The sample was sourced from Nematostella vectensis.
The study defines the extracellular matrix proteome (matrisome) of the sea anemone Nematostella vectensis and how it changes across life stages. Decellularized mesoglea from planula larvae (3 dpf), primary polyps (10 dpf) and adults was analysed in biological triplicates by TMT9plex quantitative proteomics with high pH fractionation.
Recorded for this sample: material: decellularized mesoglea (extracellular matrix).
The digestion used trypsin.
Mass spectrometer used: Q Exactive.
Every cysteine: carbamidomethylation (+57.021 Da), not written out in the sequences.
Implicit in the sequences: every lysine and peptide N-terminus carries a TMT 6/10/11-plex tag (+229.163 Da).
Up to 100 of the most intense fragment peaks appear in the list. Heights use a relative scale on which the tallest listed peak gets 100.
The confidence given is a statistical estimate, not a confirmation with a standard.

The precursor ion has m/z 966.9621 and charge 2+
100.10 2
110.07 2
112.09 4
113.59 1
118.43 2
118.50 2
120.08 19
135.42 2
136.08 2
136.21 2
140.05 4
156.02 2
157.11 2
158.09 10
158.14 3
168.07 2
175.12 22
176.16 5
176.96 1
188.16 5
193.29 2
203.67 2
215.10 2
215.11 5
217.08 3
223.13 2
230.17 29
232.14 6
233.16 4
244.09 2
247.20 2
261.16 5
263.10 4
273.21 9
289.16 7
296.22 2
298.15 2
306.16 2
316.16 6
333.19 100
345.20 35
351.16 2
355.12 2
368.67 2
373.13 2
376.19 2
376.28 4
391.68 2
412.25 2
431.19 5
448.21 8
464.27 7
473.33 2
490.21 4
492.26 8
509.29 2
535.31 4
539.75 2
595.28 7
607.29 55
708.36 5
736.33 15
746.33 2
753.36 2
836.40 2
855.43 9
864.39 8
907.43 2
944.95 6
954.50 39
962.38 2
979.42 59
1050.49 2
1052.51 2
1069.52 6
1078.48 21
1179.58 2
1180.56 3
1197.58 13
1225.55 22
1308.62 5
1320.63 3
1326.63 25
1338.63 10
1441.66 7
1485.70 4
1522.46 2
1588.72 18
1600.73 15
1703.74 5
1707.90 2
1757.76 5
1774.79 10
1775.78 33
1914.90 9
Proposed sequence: DFDEQDVFLFDTGR, very strong
Mods: only the fixed ones | Formula: C84[13C]4H126N19[15N]O29 | Calculated monoisotopic mass: 1931.9104 Da | Precursor mass error: -0.4 ppm | Intensity explained: 79% | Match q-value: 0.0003 | Species: Nematostella vectensis | Neutral mass: 1931.910 Da
Marked peaks:
112.09  imm R-NH3
120.08  imm F
157.11  y1-H2O
158.09  y1-NH3
175.12  y1
215.10  internal DV
215.11  y2-NH3
217.08  internal DT
230.17  cleaved tag
232.14  y2
233.16  internal FL-CO
244.09  internal QD
261.16  internal FL
263.10  internal FD
316.16  y3-NH3
333.19  y3
345.20  b1
355.12  internal DEQ-H2O
373.13  internal DEQ
376.19  internal LFD
431.19  y4-NH3
448.21  y4
464.27  a2
492.26  b2
595.28  y5
607.29  b3
708.36  y6
736.33  b4
836.40  a5
855.43  y7
864.39  b5
954.50  y8
962.38  b6-NH3
979.42  b6
1050.49  a7
1052.51  y9-NH3
1069.52  y9
1078.48  b7
1179.58  y10-H2O
1180.56  y10-NH3
1197.58  y10
1225.55  b8
1308.62  y11-H2O
1320.63  b9-H2O
1326.63  y11
1338.63  b9
1441.66  y12
1485.70  b10
1588.72  y13
1600.73  b11